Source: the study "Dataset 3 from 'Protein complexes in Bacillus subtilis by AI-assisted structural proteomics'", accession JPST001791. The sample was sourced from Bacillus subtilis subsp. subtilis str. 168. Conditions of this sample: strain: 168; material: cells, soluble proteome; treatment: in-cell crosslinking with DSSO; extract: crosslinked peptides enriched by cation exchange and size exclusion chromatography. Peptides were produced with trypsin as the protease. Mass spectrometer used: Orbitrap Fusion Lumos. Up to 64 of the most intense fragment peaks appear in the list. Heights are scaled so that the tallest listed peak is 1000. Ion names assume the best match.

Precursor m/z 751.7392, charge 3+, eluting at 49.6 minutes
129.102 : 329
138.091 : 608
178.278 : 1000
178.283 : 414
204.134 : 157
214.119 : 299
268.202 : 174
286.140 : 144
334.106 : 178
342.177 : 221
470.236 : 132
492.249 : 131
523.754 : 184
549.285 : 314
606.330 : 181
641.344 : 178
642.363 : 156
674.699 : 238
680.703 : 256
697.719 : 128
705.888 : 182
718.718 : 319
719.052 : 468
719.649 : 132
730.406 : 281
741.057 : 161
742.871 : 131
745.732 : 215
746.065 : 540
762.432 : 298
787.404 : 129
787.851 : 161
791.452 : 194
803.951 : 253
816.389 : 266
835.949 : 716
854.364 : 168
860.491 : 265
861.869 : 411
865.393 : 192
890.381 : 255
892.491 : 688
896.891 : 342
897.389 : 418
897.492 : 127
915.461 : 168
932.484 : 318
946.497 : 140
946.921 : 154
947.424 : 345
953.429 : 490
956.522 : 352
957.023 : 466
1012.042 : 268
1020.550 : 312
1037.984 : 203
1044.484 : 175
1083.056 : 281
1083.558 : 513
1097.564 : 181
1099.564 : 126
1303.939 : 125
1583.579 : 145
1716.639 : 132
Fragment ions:
- y12++, 705.888
- y13++ +L, 762.432
- y14++ +M[Oxidation], 835.949
- y15++ +L, 892.491
- y16++ +Q, 956.522
- y17++ +Q, 1020.550
- y17+++, 680.703
- y18+++ +N, 718.718
- b2+ +VN, 214.119
- b3+ +Q, 342.177
- b4+ +Q, 470.236
- y1-H2O+, 129.102
- y14-CH4SO++, 803.951
- y15-CH4SO++, 860.491
- y17-NH3++, 1012.042
- precursor-CH4SO+++, 730.406
- precursor-H2O+++, 745.732
- precursor-NH3+++, 746.065
- y18+++ M+1, 719.052
- y16++ M+1, 957.023
Shortlist:
  VNQQLM[Oxidation]LQSVLHVLSDREK: fairly confident, 90%
Mods: oxidation on M6; Formula: C96H165N29O31S; Calculated mass: 2252.1947 Da; Intensity explained: 39%; Backbone bonds with an ion: 7 of 18; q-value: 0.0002; Source protein: RNA polymerase sigma-B factor (sigB, P06574); Residues: 193-211; Observed mass: 2252.196 Da; Stretches of unproven order: Q8-K19